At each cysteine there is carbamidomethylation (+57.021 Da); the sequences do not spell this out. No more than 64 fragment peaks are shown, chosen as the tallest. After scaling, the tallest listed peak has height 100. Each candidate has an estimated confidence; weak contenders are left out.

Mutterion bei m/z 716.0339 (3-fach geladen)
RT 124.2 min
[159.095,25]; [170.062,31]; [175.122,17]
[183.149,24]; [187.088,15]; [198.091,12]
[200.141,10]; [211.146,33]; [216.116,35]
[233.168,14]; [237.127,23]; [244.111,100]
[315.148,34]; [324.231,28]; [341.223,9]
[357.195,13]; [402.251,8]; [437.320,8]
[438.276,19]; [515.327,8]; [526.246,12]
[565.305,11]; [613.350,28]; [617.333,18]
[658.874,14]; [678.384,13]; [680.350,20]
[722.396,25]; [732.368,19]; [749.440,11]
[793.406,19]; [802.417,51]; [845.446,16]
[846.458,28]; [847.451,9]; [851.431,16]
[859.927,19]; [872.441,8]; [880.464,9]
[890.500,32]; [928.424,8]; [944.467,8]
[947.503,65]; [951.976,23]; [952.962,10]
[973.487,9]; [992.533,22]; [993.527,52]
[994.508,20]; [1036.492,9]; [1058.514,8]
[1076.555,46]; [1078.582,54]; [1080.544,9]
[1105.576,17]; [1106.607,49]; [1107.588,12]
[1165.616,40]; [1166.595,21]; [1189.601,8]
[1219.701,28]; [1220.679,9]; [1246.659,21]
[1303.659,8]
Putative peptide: GWAIDPFGHSPTMAYLLNR (confidence 99%)
Chemical formula: C99H144N26O26S
Calculated mass: 2145.0466 Da
Precursor mass error: +15.5 ppm
Matched intensity: 37%
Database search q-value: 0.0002
Protein match: Alpha-mannosidase 2 (MAN2A1, Q16706)
Measured neutral mass: 2145.080 Da
Termini: one end was not made by the enzyme
Assignments:
mz,ion
175.122,y1+
402.251,y3+
515.327,y4+
749.440,y6+
880.464,y7+
1078.582,y9+
1165.616,y10+
680.350,y12++
802.417,y14++
859.927,y15++
951.976,y17++
244.111,b2+
315.148,b3+
793.406,y14-H2O++
851.431,y15-NH3++
216.116,a2+
341.223,LLN internal
526.246,PFGHS internal
159.095,imm(W)

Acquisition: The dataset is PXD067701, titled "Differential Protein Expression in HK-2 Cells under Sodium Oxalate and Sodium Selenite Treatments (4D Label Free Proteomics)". The sample analysed here came from Homo sapiens. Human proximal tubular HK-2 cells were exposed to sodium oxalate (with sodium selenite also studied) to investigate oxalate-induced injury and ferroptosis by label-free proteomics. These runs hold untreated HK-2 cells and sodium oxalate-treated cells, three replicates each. Enzymatic digestion was performed using trypsin. Mass spectrometer Q Exactive, fragmentation HCD.